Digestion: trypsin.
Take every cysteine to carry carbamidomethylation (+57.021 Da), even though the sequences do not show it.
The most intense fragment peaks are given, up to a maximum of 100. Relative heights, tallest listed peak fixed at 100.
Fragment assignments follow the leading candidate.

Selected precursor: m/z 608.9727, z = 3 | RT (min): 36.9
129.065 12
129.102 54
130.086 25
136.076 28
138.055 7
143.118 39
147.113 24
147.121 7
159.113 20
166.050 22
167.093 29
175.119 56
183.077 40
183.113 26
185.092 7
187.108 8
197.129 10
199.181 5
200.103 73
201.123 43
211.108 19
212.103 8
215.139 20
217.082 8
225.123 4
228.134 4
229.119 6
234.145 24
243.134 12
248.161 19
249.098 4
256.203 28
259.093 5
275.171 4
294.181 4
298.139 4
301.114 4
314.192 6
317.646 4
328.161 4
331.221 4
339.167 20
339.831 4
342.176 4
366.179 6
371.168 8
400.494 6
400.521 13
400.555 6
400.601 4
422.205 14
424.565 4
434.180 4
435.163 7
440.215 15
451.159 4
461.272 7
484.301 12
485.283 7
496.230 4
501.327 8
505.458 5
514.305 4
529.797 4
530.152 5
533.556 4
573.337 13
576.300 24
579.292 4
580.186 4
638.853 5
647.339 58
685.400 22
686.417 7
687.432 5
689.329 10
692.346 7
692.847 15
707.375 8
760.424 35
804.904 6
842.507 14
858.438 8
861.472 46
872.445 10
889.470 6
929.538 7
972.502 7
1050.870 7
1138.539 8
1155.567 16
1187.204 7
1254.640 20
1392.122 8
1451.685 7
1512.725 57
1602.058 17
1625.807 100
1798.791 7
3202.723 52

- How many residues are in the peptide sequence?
  Number of residues: 15.

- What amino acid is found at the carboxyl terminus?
  Arginine (R).

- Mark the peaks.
  y1 (175.119), y2 (331.221), y4 (501.327), y7 (889.470), y9 (1155.567), y10 (1254.640), y11++ (692.346), y12 (1512.725), y13 (1625.807), b2 (200.103), y2-NH3 (314.192), y4-NH3 (484.301), y7-NH3 (872.445), y9-NH3 (1138.539), b2-NH3 (183.077), internal-EVH (366.179)

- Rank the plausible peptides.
  AQLEEVHEQMEGLRR
Conf.: 0.99
Also possible: none
Likely interfering peptide: ANTSGVIALAGNK, charge 2, m/z 608.34; its peaks: y1 (147.113), y6 (573.337), y7 (686.417), y9 (842.507), y10 (929.538)